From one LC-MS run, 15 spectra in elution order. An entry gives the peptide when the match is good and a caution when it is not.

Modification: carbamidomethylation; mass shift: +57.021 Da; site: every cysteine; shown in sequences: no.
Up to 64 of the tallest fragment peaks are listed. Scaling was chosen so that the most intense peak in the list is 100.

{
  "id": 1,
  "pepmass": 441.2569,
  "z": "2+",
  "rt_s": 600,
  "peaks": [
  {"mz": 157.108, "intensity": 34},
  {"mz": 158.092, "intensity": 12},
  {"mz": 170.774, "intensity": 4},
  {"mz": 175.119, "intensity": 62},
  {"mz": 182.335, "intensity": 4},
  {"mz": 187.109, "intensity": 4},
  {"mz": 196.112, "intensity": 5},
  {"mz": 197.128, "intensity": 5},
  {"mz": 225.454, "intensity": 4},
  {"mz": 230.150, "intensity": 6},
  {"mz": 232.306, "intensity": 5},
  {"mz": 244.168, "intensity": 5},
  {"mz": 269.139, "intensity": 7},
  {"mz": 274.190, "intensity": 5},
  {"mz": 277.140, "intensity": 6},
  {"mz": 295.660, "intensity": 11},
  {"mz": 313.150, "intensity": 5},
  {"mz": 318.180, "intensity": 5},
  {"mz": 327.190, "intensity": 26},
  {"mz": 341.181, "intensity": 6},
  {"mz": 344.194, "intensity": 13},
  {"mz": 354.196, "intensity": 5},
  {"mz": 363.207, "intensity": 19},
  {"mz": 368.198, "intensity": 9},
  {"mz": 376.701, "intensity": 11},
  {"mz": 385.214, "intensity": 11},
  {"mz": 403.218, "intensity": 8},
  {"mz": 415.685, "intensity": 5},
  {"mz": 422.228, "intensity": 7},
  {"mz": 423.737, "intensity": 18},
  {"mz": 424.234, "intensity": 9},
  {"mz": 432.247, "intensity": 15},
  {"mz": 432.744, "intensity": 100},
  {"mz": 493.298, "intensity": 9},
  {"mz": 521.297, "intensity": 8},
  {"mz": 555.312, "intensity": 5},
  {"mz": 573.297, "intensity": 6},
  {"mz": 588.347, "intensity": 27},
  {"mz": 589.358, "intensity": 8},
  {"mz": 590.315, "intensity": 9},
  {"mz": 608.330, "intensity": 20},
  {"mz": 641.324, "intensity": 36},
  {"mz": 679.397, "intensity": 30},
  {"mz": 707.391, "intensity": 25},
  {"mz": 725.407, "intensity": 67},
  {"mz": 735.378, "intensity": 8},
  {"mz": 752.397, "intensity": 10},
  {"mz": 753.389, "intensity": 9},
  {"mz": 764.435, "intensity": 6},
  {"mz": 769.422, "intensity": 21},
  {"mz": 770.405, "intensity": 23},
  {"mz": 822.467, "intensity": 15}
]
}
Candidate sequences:
- RHGAVSVR [almost certain]
Fragment matches:
y1-H2O 157.108
y1-NH3 158.092
y1 175.119
internal VS 187.109
y2 274.190
b2-NH3 277.140
b6-H2O^2+ 295.660
y3-NH3 344.194
b7^2+ 354.196
y7^2+ 363.207
b4 422.228
prec-H2O^2+ 432.247
prec-NH3^2+ 432.744
a5 493.298
b5 521.297
y6 588.347
b6-H2O 590.315
b6 608.330
a7 679.397
b7 707.391
y7 725.407

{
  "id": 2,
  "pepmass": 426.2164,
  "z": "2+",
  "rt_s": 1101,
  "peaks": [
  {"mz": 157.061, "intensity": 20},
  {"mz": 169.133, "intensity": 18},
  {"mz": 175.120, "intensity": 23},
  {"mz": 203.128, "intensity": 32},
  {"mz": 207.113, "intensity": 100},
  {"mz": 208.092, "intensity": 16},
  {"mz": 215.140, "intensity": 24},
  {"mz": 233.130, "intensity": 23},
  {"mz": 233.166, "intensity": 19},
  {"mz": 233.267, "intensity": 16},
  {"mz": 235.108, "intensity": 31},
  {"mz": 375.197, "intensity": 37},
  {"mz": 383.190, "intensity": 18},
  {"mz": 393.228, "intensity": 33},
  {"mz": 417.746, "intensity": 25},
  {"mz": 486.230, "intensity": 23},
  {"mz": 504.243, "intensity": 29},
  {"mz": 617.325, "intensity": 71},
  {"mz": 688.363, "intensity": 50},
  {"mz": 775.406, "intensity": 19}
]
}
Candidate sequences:
- YALENNK [almost certain]
Fragment matches:
a2 207.113
b2 235.108
y3 375.197
y4-H2O 486.230
y4 504.243
y5 617.325
y6 688.363

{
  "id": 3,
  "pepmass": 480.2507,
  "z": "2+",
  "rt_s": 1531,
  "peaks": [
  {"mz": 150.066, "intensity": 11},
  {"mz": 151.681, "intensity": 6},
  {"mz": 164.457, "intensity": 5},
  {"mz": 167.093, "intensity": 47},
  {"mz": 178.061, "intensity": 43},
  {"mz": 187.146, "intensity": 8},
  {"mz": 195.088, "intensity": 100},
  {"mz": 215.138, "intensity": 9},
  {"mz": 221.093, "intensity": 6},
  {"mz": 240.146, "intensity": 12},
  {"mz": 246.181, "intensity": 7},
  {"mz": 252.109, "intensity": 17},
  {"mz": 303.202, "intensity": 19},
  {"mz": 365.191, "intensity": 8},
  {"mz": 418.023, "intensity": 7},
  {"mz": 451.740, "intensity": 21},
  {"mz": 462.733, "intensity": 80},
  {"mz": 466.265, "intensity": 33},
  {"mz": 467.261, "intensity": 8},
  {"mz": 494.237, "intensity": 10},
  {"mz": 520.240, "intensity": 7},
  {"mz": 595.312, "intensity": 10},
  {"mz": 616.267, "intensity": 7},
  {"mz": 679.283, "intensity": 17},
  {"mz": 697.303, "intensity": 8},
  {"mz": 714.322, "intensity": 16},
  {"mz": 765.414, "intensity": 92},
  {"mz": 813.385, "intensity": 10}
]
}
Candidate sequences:
- GHGLEYGVK [almost certain]
Fragment matches:
a2 167.093
b2 195.088
internal YG 221.093
y2 246.181
b3 252.109
y3 303.202
b4 365.191
y8^2+ 451.740
y4 466.265
b5 494.237
y5 595.312
b7 714.322
y7 765.414
b8 813.385

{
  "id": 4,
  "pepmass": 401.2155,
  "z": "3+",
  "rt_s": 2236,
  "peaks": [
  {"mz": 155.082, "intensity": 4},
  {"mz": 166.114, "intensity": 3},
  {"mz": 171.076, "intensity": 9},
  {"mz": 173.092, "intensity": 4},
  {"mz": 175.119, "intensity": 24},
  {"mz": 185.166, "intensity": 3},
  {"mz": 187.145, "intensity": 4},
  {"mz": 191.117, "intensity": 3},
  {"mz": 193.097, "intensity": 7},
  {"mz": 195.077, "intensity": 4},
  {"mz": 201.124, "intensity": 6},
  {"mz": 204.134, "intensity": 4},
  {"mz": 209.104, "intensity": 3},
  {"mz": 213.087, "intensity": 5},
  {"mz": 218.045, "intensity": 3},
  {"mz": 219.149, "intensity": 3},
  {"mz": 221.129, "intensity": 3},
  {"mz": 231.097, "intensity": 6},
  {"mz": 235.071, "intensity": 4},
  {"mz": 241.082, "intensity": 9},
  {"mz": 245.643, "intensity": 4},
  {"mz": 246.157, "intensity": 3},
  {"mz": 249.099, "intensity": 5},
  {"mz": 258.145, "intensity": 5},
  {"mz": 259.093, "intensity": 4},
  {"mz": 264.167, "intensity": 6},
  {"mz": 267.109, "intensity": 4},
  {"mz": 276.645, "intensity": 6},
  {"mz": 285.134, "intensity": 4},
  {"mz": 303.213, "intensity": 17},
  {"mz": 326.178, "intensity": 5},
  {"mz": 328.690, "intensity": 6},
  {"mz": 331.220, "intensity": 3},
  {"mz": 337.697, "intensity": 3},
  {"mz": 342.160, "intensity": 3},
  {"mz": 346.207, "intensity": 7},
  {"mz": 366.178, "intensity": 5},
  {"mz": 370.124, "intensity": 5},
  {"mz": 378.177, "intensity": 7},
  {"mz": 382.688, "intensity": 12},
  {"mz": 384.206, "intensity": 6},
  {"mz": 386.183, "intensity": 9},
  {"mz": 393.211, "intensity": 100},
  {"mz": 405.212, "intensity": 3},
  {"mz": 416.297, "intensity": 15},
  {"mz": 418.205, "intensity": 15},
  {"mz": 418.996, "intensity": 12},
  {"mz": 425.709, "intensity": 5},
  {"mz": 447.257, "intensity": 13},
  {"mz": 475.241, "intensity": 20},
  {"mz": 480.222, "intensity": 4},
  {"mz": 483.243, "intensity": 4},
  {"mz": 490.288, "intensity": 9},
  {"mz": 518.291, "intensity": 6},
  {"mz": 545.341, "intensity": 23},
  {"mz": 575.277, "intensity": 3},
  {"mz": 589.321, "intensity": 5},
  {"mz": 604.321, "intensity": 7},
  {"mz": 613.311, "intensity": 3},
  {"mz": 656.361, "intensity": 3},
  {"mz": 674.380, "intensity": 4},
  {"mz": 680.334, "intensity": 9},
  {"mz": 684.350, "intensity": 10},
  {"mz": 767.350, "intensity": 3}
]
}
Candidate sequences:
- TFHIGGAATAQK [highly likely]
Fragment matches:
a2 221.129
y2-NH3 258.145
y3 346.207
b3 386.183
y4 447.257
y5 518.291
y6 589.321
b6 613.311
b7 684.350

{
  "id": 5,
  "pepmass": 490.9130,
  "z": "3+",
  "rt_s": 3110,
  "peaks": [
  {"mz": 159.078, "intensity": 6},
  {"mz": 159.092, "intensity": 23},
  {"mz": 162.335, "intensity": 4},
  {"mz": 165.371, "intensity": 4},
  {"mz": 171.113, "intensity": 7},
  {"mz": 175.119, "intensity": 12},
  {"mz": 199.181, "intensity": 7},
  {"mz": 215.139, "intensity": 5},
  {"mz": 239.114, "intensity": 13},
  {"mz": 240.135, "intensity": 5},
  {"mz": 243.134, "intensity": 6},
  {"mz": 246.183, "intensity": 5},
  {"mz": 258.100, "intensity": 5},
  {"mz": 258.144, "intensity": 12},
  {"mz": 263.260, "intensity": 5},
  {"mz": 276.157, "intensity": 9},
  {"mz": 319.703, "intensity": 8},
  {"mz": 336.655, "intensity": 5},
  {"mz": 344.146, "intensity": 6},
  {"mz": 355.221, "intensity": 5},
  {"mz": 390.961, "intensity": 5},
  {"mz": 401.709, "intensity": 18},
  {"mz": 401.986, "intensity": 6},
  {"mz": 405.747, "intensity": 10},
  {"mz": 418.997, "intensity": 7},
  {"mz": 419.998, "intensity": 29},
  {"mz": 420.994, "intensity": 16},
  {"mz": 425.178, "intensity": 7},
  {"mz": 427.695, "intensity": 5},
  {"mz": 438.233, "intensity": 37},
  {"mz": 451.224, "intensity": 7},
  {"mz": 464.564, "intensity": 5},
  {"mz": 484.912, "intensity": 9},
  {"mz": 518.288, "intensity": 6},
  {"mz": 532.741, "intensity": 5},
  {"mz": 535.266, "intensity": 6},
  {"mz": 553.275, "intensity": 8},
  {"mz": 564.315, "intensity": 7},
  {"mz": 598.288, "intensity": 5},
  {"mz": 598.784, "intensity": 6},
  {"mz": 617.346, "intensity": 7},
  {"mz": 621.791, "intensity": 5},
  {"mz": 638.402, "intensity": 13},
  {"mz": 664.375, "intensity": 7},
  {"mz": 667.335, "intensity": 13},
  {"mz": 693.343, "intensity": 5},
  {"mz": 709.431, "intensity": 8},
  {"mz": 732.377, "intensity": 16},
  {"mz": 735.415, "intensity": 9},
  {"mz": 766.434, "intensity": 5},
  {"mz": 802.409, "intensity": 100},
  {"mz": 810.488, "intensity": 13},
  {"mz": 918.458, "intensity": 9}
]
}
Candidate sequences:
- HTGEKWDVEIEK [almost certain]
Fragment matches:
Imm-W 159.092
b2 239.114
y2-H2O 258.144
y2 276.157
internal DVE 344.146
b4 425.178
b7^2+ 427.695
y7-NH3^2+ 451.224
prec-H2O^3+ 484.912
y4 518.288
b9-H2O^2+ 532.741
b5-H2O 535.266
b5 553.275
b10^2+ 598.288
b10^2+ isotope 598.784
y5 617.346
y11^2+ 667.335
y6 732.377
y7 918.458

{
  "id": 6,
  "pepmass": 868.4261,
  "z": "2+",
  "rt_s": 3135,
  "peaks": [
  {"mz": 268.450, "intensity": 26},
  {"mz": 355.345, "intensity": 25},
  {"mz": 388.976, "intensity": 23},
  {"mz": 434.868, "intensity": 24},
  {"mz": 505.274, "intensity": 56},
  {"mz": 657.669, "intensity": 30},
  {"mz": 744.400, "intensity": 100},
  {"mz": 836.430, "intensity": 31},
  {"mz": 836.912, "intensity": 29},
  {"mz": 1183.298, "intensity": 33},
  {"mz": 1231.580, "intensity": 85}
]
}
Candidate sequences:
- NVKYPM[Oxidation]GADPTGQVSR [about even]
Fragment matches:
b4 505.274
y7 744.400
prec-CH4SO^2+ 836.430
y12 1231.580

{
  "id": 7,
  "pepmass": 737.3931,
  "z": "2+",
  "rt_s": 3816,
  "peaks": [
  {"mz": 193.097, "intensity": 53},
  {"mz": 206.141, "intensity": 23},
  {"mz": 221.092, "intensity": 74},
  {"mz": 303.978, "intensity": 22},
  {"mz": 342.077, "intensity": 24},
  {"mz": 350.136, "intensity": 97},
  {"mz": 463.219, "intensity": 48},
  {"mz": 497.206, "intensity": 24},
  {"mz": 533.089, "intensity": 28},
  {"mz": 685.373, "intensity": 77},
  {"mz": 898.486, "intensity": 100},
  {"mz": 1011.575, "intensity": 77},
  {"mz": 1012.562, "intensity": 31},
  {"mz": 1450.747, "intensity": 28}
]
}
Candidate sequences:
- GYEIINVGNNKPR [highly likely]
Fragment matches:
a2 193.097
b2 221.092
b3 350.136
b4 463.219
y6 685.373
y8 898.486
y9 1011.575

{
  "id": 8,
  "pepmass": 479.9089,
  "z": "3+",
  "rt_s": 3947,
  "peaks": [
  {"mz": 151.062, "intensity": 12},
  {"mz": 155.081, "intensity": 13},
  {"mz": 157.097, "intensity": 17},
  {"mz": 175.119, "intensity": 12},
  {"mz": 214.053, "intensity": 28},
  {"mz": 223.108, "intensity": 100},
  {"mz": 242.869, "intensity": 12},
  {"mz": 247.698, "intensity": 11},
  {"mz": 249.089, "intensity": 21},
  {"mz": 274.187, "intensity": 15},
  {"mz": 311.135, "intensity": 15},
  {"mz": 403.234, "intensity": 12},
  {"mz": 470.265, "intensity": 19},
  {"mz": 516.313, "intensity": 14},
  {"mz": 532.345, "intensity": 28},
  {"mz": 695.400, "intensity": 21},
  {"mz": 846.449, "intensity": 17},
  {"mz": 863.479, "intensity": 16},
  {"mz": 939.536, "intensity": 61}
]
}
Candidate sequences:
- SYTM[Oxidation]PFYSGIKK [highly likely]
Fragment matches:
a2 223.108
internal TM[Oxidation] 249.089
y8^2+ 470.265
y5 532.345
y6 695.400
y8 939.536

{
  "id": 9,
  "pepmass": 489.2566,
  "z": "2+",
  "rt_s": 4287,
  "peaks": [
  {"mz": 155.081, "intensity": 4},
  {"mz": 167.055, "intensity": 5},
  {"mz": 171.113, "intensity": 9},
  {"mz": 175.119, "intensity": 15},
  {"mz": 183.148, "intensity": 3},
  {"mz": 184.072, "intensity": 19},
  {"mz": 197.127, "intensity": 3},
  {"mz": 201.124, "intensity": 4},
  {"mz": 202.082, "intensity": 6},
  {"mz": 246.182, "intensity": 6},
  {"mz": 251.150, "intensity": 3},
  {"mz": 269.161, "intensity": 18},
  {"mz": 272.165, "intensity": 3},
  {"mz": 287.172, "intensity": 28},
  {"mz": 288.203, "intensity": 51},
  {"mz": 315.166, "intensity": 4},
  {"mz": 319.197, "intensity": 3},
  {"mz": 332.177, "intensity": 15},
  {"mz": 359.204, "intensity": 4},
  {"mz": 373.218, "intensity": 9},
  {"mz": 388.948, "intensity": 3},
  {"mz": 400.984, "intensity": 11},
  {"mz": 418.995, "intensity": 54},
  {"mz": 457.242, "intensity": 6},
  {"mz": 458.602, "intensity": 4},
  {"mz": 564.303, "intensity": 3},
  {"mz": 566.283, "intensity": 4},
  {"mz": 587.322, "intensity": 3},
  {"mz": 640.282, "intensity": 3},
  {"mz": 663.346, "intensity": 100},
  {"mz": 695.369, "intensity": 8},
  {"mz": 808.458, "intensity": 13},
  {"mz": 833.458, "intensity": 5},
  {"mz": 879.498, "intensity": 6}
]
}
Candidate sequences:
- GSGIPYDIR [almost certain]
Fragment matches:
internal GI 171.113
y1 175.119
b3-H2O 184.072
b3 202.082
a4 287.172
y2 288.203
b4 315.166
y5^2+ 332.177
y5 663.346
y7 833.458

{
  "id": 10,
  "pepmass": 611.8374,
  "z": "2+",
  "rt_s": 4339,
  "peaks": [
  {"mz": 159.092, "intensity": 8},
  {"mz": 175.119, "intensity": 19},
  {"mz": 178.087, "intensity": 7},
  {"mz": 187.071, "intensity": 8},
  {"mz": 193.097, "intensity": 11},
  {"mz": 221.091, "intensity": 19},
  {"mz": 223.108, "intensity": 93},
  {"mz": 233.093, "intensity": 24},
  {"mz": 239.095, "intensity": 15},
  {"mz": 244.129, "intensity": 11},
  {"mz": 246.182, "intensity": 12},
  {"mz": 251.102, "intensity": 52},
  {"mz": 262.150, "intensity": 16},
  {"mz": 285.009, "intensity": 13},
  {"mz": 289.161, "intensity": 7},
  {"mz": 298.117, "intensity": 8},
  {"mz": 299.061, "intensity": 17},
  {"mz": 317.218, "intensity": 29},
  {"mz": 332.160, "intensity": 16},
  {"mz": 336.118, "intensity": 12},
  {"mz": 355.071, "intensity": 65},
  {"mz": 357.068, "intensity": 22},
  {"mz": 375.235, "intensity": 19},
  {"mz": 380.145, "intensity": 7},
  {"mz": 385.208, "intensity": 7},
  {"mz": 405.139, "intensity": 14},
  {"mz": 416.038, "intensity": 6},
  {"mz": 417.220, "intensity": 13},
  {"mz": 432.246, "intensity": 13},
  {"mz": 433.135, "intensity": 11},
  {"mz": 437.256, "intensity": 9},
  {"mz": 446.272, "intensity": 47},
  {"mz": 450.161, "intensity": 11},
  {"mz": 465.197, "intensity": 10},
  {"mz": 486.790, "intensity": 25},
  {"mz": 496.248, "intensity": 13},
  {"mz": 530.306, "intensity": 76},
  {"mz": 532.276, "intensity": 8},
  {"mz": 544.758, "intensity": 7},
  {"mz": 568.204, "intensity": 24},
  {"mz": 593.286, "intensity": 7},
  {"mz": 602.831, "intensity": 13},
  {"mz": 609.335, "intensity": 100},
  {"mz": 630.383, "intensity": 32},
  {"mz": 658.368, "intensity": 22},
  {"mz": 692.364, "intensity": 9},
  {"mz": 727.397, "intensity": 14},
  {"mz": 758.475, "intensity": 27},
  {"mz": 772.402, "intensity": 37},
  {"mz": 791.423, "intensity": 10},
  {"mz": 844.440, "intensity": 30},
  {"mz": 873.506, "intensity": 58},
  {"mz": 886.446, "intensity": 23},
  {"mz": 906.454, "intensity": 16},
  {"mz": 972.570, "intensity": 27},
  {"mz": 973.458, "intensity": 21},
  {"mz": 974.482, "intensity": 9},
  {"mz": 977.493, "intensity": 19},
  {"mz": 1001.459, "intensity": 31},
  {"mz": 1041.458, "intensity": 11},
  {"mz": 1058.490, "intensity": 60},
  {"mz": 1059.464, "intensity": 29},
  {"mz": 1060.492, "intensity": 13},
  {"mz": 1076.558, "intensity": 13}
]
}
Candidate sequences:
- YSVDKVVDAVK [almost certain]
Fragment matches:
internal DA 187.071
a2 223.108
b2-H2O 233.093
internal DK 244.129
y2 246.182
b2 251.102
y3 317.218
b3-H2O 332.160
internal VVDA 385.208
y4 432.246
y8^2+ 437.256
b4 465.197
y9^2+ 486.790
y10^2+ 530.306
b5 593.286
prec-H2O^2+ 602.831
y6 630.383
b6 692.364
y7 758.475
b7 791.423
y8 873.506
b8 906.454
y9 972.570
b9 977.493
b10 1076.558
Looks chimeric with: YGDNYYALSR, 2+, precursor 611.28. Ions: y1 175.119, b2 221.091, y2 262.150, b3 336.118, y3 375.235, y4 446.272, b4 450.161, y5 609.335, y6 772.402, y7 886.446, y9 1058.490

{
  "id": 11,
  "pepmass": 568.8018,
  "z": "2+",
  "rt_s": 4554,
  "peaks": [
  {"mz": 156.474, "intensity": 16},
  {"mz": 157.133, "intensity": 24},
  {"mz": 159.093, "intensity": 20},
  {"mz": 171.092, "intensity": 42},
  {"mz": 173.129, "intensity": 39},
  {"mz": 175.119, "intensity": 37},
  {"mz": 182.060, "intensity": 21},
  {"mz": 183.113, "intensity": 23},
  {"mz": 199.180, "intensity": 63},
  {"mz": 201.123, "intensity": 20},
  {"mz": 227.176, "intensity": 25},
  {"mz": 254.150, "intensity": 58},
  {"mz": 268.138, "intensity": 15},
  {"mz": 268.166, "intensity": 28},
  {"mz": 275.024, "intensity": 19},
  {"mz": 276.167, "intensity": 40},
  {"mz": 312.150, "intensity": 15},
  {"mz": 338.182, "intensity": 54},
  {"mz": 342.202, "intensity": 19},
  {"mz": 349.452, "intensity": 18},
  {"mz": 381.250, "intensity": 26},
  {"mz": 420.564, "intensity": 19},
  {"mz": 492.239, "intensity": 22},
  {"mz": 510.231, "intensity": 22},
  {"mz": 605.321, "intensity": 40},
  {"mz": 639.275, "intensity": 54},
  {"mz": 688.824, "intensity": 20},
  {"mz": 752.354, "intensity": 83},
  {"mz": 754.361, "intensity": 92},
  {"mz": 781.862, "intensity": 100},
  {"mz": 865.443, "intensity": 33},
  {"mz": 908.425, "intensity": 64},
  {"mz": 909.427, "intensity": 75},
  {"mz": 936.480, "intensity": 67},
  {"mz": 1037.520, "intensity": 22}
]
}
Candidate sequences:
- VTAILEGDYR [almost certain]
Fragment matches:
a2 173.129
y1 175.119
b2-H2O 183.113
b2 201.123
b3-H2O 254.150
y2 338.182
y4 510.231
y5 639.275
y6 752.354
y7 865.443
y8 936.480
y9 1037.520

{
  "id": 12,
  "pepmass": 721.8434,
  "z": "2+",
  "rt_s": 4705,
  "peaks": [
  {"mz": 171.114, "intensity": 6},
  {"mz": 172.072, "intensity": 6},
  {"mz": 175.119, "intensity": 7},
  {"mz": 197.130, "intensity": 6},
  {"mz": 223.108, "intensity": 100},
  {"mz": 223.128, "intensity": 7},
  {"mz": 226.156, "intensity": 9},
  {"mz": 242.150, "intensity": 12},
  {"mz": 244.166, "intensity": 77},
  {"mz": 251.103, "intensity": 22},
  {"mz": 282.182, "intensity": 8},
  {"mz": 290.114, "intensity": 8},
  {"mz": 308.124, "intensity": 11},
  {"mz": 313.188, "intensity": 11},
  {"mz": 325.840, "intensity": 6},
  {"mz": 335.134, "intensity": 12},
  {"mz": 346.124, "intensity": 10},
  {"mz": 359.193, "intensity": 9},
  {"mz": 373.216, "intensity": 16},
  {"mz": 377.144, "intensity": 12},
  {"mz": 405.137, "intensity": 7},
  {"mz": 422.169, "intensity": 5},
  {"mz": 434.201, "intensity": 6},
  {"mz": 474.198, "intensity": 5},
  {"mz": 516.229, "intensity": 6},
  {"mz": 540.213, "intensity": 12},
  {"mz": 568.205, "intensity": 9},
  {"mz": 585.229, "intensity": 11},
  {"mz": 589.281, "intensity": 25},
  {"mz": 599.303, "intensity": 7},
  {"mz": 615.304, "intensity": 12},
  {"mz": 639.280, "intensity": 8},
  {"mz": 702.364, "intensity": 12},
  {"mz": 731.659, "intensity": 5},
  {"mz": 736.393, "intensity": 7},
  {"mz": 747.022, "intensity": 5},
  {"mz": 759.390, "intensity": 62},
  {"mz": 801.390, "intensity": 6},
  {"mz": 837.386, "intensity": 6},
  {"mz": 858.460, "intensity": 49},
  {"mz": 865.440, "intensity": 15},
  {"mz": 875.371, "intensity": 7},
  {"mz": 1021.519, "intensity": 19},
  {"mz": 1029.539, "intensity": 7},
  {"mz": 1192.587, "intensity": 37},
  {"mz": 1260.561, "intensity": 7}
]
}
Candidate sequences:
- SYGNYVGITEDPK [almost certain]
Fragment matches:
internal GI 171.114
internal GN 172.072
a2 223.108
y2-H2O 226.156
y2 244.166
b2 251.103
b3-H2O 290.114
b3 308.124
internal YGN 335.134
internal TED 346.124
y3 359.193
b4-NH3 405.137
b4 422.169
internal GNYV 434.201
b5-NH3 568.205
b5 585.229
y5 589.281
y6 702.364
y7 759.390
b8-NH3 837.386
y8 858.460
y9 1021.519
y11 1192.587

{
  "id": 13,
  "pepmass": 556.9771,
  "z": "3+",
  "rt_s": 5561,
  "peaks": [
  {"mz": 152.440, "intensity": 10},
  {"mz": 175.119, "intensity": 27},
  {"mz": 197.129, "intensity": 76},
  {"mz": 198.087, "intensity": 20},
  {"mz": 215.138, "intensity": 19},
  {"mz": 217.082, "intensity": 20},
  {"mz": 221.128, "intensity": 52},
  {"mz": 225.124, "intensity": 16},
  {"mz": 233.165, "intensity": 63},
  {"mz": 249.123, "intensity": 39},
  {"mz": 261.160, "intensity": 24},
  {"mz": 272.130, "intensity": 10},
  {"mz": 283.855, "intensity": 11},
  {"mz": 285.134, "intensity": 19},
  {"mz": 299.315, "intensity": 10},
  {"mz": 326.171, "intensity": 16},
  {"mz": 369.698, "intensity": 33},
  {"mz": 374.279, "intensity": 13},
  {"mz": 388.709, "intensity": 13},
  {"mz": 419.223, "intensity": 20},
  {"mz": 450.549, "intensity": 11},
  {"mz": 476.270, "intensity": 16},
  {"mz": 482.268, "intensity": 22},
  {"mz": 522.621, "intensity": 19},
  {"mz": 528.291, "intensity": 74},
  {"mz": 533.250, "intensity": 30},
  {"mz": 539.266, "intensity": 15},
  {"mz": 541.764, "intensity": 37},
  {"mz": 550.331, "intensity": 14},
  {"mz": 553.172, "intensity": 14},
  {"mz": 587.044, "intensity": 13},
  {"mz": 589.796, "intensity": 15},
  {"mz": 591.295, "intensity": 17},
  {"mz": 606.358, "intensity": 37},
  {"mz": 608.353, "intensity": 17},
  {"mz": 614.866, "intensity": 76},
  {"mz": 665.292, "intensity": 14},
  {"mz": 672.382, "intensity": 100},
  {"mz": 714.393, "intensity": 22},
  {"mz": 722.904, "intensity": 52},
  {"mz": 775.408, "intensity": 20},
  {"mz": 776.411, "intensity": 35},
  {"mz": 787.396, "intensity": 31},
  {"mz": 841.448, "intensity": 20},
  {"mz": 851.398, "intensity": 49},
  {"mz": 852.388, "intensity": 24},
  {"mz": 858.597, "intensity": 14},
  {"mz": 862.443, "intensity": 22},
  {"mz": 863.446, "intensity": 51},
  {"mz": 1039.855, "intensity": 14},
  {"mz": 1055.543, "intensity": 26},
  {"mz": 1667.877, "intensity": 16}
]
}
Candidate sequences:
- [Gln->pyro-Glu]-QITDENQIKELVKK [highly likely]
Fragment matches:
a2 197.129
b2 225.124
b3 326.171
y3 374.279
y10-NH3^2+ 606.358
y10^2+ 614.866
y11^2+ 672.382
y12-NH3^2+ 714.393
y12^2+ 722.904

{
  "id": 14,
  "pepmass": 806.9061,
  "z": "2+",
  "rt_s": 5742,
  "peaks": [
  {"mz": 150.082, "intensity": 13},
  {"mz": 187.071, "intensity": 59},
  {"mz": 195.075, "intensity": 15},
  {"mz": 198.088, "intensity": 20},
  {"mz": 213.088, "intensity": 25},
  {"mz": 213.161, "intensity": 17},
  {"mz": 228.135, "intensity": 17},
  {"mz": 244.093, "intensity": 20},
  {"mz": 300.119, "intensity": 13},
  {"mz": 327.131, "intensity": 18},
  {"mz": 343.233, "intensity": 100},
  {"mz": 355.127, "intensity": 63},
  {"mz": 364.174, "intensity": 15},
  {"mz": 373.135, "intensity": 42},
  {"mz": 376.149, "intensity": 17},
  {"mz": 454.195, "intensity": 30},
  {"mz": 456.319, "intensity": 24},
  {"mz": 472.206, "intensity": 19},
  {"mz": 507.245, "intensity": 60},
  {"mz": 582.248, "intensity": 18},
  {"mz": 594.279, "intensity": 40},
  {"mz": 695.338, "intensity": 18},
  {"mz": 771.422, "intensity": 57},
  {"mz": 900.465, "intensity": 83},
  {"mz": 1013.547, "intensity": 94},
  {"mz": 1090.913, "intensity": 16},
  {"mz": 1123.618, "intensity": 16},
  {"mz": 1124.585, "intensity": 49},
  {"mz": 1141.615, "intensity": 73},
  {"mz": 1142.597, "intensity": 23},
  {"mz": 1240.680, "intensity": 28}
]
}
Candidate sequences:
- EGGEVQIEGEELPVK [almost certain]
Fragment matches:
b2 187.071
internal VQ 228.135
b3 244.093
y3 343.233
b4-H2O 355.127
b4 373.135
b5-H2O 454.195
y4 456.319
b5 472.206
b6-H2O 582.248
b7-H2O 695.338
y7 771.422
y8 900.465
y9 1013.547
y10-NH3 1124.585
y10 1141.615
y11 1240.680

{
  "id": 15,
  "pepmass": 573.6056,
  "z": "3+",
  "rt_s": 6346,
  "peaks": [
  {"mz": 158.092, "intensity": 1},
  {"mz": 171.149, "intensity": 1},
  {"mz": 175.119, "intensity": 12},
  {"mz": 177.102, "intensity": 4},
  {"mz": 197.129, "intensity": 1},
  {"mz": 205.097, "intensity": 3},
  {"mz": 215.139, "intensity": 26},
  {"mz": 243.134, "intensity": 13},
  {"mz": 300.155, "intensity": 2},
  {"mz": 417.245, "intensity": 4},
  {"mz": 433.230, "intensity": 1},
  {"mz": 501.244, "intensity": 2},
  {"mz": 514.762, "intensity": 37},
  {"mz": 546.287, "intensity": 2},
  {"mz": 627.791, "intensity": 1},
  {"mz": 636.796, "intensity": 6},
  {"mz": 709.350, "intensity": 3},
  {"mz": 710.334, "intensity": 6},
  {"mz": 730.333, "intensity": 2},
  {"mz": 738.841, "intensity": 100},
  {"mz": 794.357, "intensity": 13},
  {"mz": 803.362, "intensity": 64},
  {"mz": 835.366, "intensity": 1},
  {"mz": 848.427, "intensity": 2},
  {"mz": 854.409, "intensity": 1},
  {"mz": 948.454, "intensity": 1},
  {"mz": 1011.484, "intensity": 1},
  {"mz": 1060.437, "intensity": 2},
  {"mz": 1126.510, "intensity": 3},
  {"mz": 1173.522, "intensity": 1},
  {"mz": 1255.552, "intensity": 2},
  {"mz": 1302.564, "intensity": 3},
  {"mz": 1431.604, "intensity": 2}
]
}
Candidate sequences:
- IEGFEDYRYELER [almost certain]
Fragment matches:
y1-NH3 158.092
y1 175.119
internal GF-CO 177.102
internal GF 205.097
a2 215.139
b2 243.134
b3 300.155
y3 417.245
y6^2+ 433.230
y7^2+ 514.762
y4 546.287
y9-H2O^2+ 627.791
y9^2+ 636.796
y5 709.350
y10^2+ 710.334
y11-NH3^2+ 730.333
y11^2+ 738.841
y12-H2O^2+ 794.357
y12^2+ 803.362
y6-NH3 848.427
y7-NH3 1011.484
y8-NH3 1126.510
b9 1173.522
y9-NH3 1255.552
b10 1302.564

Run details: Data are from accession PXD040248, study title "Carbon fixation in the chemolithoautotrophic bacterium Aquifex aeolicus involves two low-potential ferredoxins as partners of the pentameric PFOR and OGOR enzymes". Derived from Aquifex aeolicus. Conditions of this sample: strain: VF5; material: cells; medium: SME mineral medium with H2/CO2 and thiosulfate; time: late exponential phase; extract: soluble fraction. The protein sample was treated with trypsin for digestion. Recorded with HCD fragmentation (instrument: Q Exactive).